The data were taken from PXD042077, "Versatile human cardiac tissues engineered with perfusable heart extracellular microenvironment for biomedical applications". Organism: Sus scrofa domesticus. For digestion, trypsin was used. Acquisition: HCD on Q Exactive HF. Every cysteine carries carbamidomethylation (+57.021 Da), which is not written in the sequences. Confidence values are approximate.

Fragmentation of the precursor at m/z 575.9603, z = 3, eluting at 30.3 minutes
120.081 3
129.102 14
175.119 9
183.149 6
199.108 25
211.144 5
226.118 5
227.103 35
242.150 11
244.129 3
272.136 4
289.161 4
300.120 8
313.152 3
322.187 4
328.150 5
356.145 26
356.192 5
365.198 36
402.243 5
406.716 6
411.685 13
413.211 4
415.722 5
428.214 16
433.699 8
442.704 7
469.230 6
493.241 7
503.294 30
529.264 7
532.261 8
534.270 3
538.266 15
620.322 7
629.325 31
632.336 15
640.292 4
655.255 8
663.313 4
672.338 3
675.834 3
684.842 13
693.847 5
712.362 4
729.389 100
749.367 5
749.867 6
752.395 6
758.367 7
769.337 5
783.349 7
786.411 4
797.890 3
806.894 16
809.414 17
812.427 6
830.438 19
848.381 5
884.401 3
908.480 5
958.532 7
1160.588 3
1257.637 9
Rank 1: IPEEPSDKTPETINR
Probability: 99%
Lower-ranked matches: n/a
PTMs: none
Elemental formula: C73H120N20O28
Theoretical neutral mass: 1724.8581 Da
Precursor error: +0.6 ppm
Share of listed intensity explained: 77%
Residues whose order the peaks leave open: S6-D7
Peak identities: y1 = 175.119; a2 = 183.149; internal TP = 199.108; b2 = 211.144; internal PE = 227.103; internal DK = 244.129; y2-NH3 = 272.136; y2 = 289.161; internal PSD = 300.120; internal TPE = 328.150; internal PEE = 356.145; y6-H2O++ = 356.192; y6++ = 365.198; y3 = 402.243; y7-H2O++ = 406.716; y7++ = 415.722; internal PSDK = 428.214; b4 = 469.230; y4 = 503.294; internal PSDKT = 529.264; y14+++ = 538.266; y11-H2O++ = 620.322; y11++ = 629.325; y5 = 632.336; internal PEEPSD = 655.255; y12-H2O++ = 684.842; y12++ = 693.847; y6-NH3 = 712.362; y6 = 729.389; y13-H2O++ = 749.367; y13-H2O++ isotope = 749.867; y13++ = 758.367; y14-H2O++ = 797.890; y14++ = 806.894; y7-H2O = 812.427; y7 = 830.438; y8 = 958.532; y10 = 1160.588; y11 = 1257.637